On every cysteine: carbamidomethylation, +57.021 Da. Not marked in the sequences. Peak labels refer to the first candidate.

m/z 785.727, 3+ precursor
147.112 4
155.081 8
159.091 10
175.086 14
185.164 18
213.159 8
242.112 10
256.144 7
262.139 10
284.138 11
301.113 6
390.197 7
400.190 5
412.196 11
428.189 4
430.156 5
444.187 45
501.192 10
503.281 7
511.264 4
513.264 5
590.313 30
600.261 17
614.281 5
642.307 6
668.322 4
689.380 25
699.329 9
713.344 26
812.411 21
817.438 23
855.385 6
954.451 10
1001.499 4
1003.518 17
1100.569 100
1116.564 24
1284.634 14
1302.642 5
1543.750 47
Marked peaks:
147.112 y1
155.081 int(PG)
159.091 immonium W
185.164 a2
213.159 b2
242.112 int(PGS)
256.144 int(PW-CO)
262.139 y2
284.138 int(PW)
301.113 int(NGE)
390.197 y3
412.196 int(PWQ)
430.156 int(NGEE)
444.187 int(PGSW[+15.9949])
503.281 y4
511.264 int(PWQV)
513.264 b5
590.313 y5
642.307 b6
689.380 y6
713.344 b7
812.411 b8
817.438 y7
1003.518 y8
1100.569 y9
1284.634 y10-H2O
1302.642 y10
1543.750 y13
First choice: IVNGEEAVPGSW[+15.9949]PWQVSLQDK
P(correct): 0.50
Also possible: IVNGEEAVP[+15.9949]GSWPWQVSLQDK 0.20
Observed mass: 2354.159 Da

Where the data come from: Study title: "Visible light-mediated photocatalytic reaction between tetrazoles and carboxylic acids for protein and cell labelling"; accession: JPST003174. The study develops a visible light-driven photocatalytic conversion of tetrazoles into nitrile imines that react with carboxylic acids in water, used to label carboxylic acid residues in proteins. Purified model proteins (bovine serum albumin, aldolase, chymotrypsinogen, glutathione S-transferase) and a control versus probe-treated sample were analysed by mass spectrometry to identify labelled sites. Proteolysis was carried out with trypsin. Ions fragmented via HCD.